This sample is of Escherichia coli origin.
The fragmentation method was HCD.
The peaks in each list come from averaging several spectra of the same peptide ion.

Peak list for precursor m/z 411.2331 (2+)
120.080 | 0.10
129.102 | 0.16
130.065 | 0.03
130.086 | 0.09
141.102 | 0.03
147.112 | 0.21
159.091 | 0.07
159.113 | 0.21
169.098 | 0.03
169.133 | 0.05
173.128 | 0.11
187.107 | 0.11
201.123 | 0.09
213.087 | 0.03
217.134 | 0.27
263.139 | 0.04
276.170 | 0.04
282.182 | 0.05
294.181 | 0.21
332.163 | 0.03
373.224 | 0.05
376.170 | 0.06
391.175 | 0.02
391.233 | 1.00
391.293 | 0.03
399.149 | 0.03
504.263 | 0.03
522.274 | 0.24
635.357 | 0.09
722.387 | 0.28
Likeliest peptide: VSIMPFK
Certainty: very strong, 99%
Modified residues: none | Theoretical neutral mass: 820.4517 Da | Protein match: Chaperone protein DnaK (dnaK, P0A6Y8) | Protein positions: 86-92
Peak annotations:
- 391.233: y3
- 722.387: y6
- 522.274: y4
- 159.113: a2
- 294.181: y2
- 147.112: y1
- 129.102: y1-H2O
- 187.107: b2
- 173.128: int. SI-CO
- 120.080: immonium F
- 130.086: y1-NH3
- 635.357: y5
- 201.123: int. SI
- 376.170: int. MPF
- 373.224: y3-H2O
- 282.182: b3-H2O
- 276.170: y2-H2O
- 504.263: y4-H2O
- 169.098: b2-H2O
- 332.163: int. SIM